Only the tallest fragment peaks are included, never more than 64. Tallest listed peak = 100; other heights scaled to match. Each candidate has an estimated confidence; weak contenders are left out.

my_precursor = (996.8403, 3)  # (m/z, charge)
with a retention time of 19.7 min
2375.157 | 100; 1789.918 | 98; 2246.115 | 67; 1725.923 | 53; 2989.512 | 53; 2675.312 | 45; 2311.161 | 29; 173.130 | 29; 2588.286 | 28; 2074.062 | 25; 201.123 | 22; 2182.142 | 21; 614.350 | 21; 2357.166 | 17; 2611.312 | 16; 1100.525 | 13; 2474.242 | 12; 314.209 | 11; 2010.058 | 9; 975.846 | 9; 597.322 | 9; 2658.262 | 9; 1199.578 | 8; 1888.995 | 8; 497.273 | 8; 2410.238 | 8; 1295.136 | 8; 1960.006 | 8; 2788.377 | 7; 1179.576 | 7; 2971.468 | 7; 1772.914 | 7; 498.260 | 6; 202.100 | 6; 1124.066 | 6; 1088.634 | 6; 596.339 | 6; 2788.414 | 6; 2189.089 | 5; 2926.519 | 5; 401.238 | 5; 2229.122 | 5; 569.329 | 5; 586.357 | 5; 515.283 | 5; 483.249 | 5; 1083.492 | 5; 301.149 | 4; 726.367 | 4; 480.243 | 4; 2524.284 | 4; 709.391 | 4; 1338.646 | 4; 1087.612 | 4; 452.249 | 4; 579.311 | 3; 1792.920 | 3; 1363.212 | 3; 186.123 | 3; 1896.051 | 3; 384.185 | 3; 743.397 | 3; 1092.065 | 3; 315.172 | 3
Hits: {"SLLSNVEGDNAVPM[Oxidation]QHNNRPTQPLKGR": "probable, 90%"}
Modified residues: oxidation on M14
Elemental formula: C124H206N42O42S
Calculated mass: 2987.4996 Da
Mass error: -0.2 ppm
Backbone bonds with an ion: 12 of 26
Organism: Homo sapiens
Stretches of unproven order: S1-L2, P13-Q15, H16-R27
Ion assignments:
2375.157,y21
1789.918,y15
2246.115,y20
1725.923,y15-CH4SO
2675.312,y24
2311.161,y21-CH4SO
173.130,a2
2588.286,y23
2074.062,y18
201.123,b2
614.350,b6
2357.166,y21-H2O
2611.312,b24-H2O
1100.525,b11
2474.242,y22
314.209,b3
597.322,b6-NH3
2658.262,y24-NH3
1199.578,b12
1888.995,y16
497.273,b5-H2O
2410.238,y22-CH4SO
1960.006,y17
2788.377,y25
1179.576,y21-NH3++
1772.914,y15-NH3
498.260,b5-NH3
596.339,b6-H2O
2189.089,y19
401.238,b4
2229.122,y20-NH3
586.357,a6
515.283,b5
1083.492,b11-NH3
301.149,int(SNV)
726.367,b7-NH3
2524.284,y23-CH4SO
709.391,y12++
186.123,int(KG)
743.397,b7

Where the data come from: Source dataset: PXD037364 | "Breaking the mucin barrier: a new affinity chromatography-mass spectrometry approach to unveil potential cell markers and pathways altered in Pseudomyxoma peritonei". Organisms in this study: Homo sapiens and Trypanosoma cruzi cruzi. The sample was digested using trypsin. The instrument used was TripleTOF 6600.